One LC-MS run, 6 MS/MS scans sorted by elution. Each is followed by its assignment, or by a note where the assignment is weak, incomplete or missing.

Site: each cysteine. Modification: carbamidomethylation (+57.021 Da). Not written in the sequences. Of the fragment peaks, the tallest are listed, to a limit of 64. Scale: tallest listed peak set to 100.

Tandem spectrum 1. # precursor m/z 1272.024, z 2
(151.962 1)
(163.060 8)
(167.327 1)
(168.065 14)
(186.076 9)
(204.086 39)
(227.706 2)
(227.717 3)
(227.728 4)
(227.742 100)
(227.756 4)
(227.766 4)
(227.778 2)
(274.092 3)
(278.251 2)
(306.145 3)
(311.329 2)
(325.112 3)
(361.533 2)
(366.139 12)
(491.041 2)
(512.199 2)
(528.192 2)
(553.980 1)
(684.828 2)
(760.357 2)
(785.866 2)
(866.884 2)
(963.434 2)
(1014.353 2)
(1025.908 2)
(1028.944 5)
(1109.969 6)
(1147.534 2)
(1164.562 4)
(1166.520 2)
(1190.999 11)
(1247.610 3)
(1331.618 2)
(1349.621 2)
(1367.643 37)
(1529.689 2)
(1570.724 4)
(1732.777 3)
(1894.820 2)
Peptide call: FGTVPNGSTER carrying about 1378 Da of N-glycan of unsettled composition (good, 90%)
Ion assignments:
- 306.15: b(3)
- 760.36: b(8)
- 168.07: ox HexNAc-2H2O
- 186.08: ox HexNAc-H2O
- 204.09: ox HexNAc
- 366.14: ox HexHexNAc
- 528.19: ox Hex2HexNAc
- 785.87: Y2 2+
- 866.88: Y3 2+
- 1028.94: Y5 2+
- 1164.56: Y0
- 1367.64: Y1
- 1570.72: Y2
- 1732.78: Y3
- 1894.82: Y4

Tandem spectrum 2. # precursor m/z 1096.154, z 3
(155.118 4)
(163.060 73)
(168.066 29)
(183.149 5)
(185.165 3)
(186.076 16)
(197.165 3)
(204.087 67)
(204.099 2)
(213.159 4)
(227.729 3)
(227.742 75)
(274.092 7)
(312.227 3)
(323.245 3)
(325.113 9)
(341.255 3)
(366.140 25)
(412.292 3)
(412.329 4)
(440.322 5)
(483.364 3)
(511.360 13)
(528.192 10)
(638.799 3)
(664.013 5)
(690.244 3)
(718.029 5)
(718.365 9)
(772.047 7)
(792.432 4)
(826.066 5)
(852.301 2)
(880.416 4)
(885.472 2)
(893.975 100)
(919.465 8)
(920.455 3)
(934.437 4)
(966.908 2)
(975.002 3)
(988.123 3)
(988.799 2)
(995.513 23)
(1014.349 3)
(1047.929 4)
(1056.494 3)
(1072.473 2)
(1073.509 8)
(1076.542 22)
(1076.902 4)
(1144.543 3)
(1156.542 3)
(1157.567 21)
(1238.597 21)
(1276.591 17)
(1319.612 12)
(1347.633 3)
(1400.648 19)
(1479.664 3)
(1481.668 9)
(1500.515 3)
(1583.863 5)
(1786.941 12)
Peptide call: KVLVAPPSEEANTTK plus an N-glycan near 1703 Da; its composition is open (good, 90%)
Ion assignments:
- 1073.51: y(10)
- 1144.54: y(11)
- 341.26: b(3)
- 440.32: b(4)
- 511.36: b(5)
- 323.25: b(3)-H2O
- 412.33: a(4)
- 483.36: a(5)
- 168.07: ox HexNAc-2H2O
- 186.08: ox HexNAc-H2O
- 204.09: ox HexNAc
- 366.14: ox HexHexNAc
- 528.19: ox Hex2HexNAc
- 664.01: Y2 3+
- 718.03: Y3 3+
- 772.05: Y4 3+
- 792.43: Y0 2+
- 826.07: Y5 3+
- 893.98: Y1 2+
- 995.51: Y2 2+
- 1076.54: Y3 2+
- 1157.57: Y4 2+
- 1238.60: Y5 2+
- 1583.86: Y0
- 1786.94: Y1
- 185.17: int. VL-CO
- 213.16: int. VL
- 312.23: int. VLV
- 718.37: Y3 3+ isotope

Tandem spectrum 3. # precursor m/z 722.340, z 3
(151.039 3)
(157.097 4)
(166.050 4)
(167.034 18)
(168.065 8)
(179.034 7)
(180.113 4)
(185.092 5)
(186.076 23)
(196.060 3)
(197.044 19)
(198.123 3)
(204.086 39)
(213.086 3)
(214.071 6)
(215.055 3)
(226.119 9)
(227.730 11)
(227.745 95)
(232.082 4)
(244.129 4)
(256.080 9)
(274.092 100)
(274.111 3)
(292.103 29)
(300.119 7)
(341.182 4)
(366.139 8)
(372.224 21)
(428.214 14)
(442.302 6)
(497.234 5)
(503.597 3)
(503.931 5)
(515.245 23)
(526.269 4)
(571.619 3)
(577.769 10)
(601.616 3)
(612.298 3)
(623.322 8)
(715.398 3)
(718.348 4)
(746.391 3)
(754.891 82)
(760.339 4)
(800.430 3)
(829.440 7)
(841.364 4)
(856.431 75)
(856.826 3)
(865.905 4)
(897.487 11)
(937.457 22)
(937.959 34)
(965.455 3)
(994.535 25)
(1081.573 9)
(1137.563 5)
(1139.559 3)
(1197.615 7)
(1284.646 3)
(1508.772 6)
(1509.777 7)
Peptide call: SPDKSPPPSMLPQK plus O-linked sugar of composition HexNAc1Hex1NeuAc1 (+656.228 Da), site not determined (good, 90%)
Ion assignments:
- 372.22: y(3)
- 800.43: y(7)
- 897.49: y(8)
- 994.54: y(9)
- 1081.57: y(10)
- 185.09: b(2)
- 300.12: b(3)
- 428.21: b(4)
- 515.25: b(5)
- 612.30: b(6)
- 1137.56: b(11)
- 497.23: b(5)-H2O
- 157.10: a(2)
- 168.07: ox HexNAc-2H2O
- 186.08: ox HexNAc-H2O
- 204.09: ox HexNAc
- 274.09: ox NeuAc-H2O
- 292.10: ox NeuAc
- 366.14: ox HexHexNAc
- 503.60: Y0 3+
- 754.89: Y0 2+
- 856.43: Y1 2+
- 1508.77: Y0
- 198.12: int. PQ-CO
- 213.09: int. PD
- 226.12: int. PQ
- 244.13: int. DK
- 341.18: int. PDK
- 526.27: int. PPSML
- 623.32: int. PPPSML
- 503.93: Y0 3+ isotope
- 1509.78: Y0 isotope

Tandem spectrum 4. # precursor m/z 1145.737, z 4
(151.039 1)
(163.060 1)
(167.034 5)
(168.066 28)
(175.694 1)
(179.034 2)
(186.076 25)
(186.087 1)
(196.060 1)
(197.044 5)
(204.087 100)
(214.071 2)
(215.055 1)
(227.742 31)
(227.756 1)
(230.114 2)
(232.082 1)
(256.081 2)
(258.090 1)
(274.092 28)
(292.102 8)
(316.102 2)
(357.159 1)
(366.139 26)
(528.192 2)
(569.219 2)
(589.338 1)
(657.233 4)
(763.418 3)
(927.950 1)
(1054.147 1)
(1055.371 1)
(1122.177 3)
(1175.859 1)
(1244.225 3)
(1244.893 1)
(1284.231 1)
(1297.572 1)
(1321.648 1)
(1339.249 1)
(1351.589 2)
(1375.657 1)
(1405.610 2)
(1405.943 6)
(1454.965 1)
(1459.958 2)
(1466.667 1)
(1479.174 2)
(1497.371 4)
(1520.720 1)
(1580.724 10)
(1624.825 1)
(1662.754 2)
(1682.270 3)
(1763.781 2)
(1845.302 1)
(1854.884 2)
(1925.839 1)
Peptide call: unassigned

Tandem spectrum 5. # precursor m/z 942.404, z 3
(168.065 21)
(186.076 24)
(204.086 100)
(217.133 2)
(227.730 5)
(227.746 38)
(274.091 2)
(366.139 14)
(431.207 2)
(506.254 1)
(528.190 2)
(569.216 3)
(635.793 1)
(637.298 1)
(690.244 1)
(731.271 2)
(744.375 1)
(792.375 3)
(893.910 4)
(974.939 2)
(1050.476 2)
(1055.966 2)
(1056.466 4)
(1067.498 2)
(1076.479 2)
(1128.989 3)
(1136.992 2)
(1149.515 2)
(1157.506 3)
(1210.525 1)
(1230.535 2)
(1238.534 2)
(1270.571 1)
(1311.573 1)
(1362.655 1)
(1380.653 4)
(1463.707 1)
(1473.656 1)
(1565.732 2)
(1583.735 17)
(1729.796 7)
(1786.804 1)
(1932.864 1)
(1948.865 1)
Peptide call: EALPFWMN[+1444.5339]STGK (good, 90%)
Ion assignments:
- 506.25: y(5)
- 637.30: y(6)
- 1067.50: y(9)
- 744.38: b(6)
- 1076.48: b(9)
- 1050.48: y(9)-NH3
- 168.07: ox HexNAc-2H2O
- 186.08: ox HexNAc-H2O
- 204.09: ox HexNAc
- 366.14: ox HexHexNAc
- 528.19: ox Hex2HexNAc
- 792.38: Y1 2+
- 893.91: Y2 2+
- 974.94: Y3 2+
- 1055.97: Y4 2+
- 1136.99: Y5 2+
- 1380.65: Y0
- 1583.74: Y1
- 1729.80: Y1+Fuc
- 1786.80: Y2
- 1932.86: Y2+Fuc
- 1948.87: Y3
- 431.21: int. PFW
- 1056.47: Y4 2+ isotope

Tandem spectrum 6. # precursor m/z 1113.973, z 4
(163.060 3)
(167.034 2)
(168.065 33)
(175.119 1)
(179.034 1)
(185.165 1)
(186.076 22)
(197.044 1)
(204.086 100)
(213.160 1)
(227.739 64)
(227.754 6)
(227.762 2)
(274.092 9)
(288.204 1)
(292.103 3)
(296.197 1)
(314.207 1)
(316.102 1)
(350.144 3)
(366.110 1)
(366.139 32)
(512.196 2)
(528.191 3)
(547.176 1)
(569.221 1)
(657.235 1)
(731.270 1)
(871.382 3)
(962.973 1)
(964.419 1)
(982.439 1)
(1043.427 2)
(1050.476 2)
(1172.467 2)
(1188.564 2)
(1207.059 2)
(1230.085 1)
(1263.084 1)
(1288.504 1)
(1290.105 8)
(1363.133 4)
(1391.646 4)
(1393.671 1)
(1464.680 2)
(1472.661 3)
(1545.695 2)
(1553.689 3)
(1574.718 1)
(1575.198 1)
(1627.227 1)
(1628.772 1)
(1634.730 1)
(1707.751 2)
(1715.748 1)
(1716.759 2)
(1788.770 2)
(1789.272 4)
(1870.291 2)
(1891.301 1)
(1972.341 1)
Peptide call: VLTLANFTTKDEGDYMCELR, glycosylated (about 2077 Da of glycan, composition uncertain) (good, 90%)
Ion assignments:
- 175.12: y(1)
- 288.20: y(2)
- 871.38: y(6)
- 1043.43: y(8)
- 1172.47: y(9)
- 213.16: b(2)
- 314.21: b(3)
- 296.20: b(3)-H2O
- 185.17: a(2)
- 168.07: ox HexNAc-2H2O
- 186.08: ox HexNAc-H2O
- 204.09: ox HexNAc
- 366.14: ox HexHexNAc
- 512.20: ox HexHexNAcFuc
- 528.19: ox Hex2HexNAc
- 1188.56: Y0 2+
- 1290.11: Y1 2+
- 1363.13: Y1+Fuc 2+
- 1391.65: Y2 2+
- 1464.68: Y2+Fuc 2+
- 1472.66: Y3 2+
- 1553.69: Y4 2+
- 1634.73: Y5 2+

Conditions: Digestion enzyme: trypsin. MS/MS fragmentation: HCD.